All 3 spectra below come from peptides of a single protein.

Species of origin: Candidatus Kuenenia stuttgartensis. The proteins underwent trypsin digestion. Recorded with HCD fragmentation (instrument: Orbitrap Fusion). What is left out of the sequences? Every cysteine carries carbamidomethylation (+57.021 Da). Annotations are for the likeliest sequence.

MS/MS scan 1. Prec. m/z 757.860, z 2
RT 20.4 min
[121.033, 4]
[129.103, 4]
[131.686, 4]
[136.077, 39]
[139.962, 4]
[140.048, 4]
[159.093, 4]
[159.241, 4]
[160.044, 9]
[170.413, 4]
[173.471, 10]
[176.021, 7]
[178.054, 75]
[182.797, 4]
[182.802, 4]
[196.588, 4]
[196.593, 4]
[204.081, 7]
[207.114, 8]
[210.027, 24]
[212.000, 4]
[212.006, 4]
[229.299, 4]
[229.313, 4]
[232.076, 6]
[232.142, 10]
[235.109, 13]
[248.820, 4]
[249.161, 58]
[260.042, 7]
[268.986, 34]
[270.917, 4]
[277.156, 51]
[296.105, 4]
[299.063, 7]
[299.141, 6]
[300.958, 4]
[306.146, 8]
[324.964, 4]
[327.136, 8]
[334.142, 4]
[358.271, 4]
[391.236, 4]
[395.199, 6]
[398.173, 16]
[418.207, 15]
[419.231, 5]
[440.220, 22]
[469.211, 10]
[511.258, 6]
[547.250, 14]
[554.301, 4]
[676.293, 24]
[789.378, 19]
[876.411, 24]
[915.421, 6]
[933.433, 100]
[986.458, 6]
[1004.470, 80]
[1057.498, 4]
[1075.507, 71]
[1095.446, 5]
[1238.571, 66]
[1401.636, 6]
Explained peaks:
232.142,y2 +GR
418.207,y4 +GE
547.250,y5 +E
676.293,y6 +E
789.378,y7 +I
876.411,y8 +S
933.433,y9 +G
1004.470,y10 +A
1075.507,y11 +A
1238.571,y12 +Y
1401.636,y13 +Y
277.156,b2 +IY
440.220,b3 +Y
511.258,b4 +A
915.421,y9-H2O
986.458,y10-H2O
1057.498,y11-H2O
249.161,a2
207.114,int. YA-CO
235.109,int. YA
299.141,int. YY-CO
306.146,int. YAA
327.136,int. YY
398.173,int. YYA
469.211,int. YYAA
136.077,imm Y
Peptide call: IYYAAGSIEEGEGR (very high)

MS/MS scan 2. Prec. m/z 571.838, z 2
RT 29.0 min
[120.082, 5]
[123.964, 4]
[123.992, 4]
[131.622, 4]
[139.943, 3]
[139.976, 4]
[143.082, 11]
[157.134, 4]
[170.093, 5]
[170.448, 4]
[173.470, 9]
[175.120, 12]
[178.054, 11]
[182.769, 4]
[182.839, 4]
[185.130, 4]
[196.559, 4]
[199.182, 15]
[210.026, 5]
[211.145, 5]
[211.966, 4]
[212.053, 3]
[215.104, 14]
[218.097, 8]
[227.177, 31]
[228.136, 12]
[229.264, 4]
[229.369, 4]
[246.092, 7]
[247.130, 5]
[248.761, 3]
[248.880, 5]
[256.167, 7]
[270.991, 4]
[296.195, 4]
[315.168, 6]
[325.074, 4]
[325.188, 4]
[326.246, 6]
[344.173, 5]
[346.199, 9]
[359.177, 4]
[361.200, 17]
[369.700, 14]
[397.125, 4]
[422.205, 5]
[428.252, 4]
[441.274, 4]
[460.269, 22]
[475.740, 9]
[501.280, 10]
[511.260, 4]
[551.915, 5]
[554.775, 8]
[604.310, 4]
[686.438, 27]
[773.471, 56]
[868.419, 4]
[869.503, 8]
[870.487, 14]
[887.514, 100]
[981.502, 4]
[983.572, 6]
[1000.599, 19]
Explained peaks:
175.120,y1 +R
361.200,y2 +W
460.269,y3 +V
686.438,y5 +LL
773.471,y6 +S
887.514,y7 +N
1000.599,y8 +I
143.082,b2 +AA
256.167,b3 +I
344.173,y2-NH3
869.503,y7-H2O
870.487,y7-NH3
983.572,y8-NH3
157.134,int. AI-CO
185.130,int. AI
199.182,int. LL-CO
227.177,int. LL
228.136,int. IN
315.168,int. INS
326.246,int. LLV
428.252,int. INSL
Peptide call: AAINSLLVWR (very high)

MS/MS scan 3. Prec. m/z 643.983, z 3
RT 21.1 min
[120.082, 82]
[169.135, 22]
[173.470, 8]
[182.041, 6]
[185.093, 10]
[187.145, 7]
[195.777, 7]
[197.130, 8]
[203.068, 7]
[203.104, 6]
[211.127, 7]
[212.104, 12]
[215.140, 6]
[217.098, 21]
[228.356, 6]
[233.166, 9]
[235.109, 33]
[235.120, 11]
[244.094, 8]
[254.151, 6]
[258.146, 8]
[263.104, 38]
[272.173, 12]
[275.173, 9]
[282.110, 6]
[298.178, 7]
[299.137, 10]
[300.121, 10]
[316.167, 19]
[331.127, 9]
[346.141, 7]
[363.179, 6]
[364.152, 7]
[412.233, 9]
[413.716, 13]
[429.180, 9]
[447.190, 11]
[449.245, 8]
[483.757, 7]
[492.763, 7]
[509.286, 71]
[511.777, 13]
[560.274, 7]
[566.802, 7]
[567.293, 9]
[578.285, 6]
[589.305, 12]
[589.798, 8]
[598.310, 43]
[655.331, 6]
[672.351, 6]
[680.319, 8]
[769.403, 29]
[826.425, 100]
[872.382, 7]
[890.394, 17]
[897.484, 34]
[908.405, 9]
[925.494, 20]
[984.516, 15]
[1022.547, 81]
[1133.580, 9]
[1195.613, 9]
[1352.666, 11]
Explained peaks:
275.173,y2 +QK
412.233,y3 +H
509.286,y4 +P
672.351,y5 +Y
769.403,y6 +P
826.425,y7 +G
413.716,y7^2
925.494,y8 +V
1022.547,y9 +P
511.777,y9^2
1352.666,y12 +SDQ
263.104,b2 +FD
364.152,b3 +T
578.285,b5 +TL
908.405,b8 +SDQ
258.146,y2-NH3
1133.580,y10-NH3
567.293,y10-NH3^2
346.141,b3-H2O
447.190,b4-H2O
560.274,b5-H2O
890.394,b8-H2O
235.109,a2
169.135,int. PV-CO
185.093,int. TT-H2O
187.145,int. TL-CO
197.130,int. PV
203.068,int. SD
203.104,int. TT
215.140,int. TL
235.120,int. PH
244.094,int. DQ
254.151,int. PVG
331.127,int. SDQ
363.179,int. PHQ
120.082,imm F
Peptide call: FDTTLSDQPVGPYPHQK (very high)

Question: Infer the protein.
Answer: Hydrazine synthase subunit alpha (kuste2861, Q1Q0T2, Kuenenia stuttgartiensis).

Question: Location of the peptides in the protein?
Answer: IYYAAGSIEEGEGR (156-169), FDTTLSDQPVGPYPHQK (461-477), AAINSLLVWR (739-748).

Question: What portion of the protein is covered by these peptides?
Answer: Residue count: 41 covered of 809 total (5%).